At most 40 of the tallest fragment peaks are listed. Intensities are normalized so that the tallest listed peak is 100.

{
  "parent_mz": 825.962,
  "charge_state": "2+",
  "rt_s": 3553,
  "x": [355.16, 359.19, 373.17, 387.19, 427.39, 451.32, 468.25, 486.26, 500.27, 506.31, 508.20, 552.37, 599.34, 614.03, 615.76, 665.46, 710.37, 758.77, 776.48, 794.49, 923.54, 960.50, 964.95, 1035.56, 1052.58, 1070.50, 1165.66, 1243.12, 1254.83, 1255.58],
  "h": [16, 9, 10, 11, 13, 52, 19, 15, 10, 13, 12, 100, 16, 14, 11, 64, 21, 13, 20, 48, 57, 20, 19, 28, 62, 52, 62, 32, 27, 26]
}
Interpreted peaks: 451.32 = y1, 552.37 = y2, 665.46 = y3, 794.49 = y4, 923.54 = y5, 1052.58 = y6, 1165.66 = y7, 373.17 = b4, 486.26 = b5, 599.34 = b6, 776.48 = y4-H2O, 355.16 = b4-H2O, 468.25 = b5-H2O, 710.37 = b7-H2O, 387.19 = int. GTDL
Assignment: VGTDLLEEEITK[+304.2071] (confidence 99%)
Mods: a TMTpro tag on K12; Monoisotopic mass: 1649.9048 Da; Matched intensity: 66%; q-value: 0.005; Organism: Homo sapiens

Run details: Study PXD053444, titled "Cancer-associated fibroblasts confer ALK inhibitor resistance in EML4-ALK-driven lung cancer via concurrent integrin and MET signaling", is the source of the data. organism=Homo sapiens. Sample conditions: run type: fraction series; extract: whole proteome (no phospho-enrichment); tmt channels: vehicle (DMSO) or ALK inhibitor (AL1), monoculture or coculture with fibroblasts, 4 replicates each; fraction: 02. Proteolysis was carried out with trypsin. Data acquired on Q Exactive.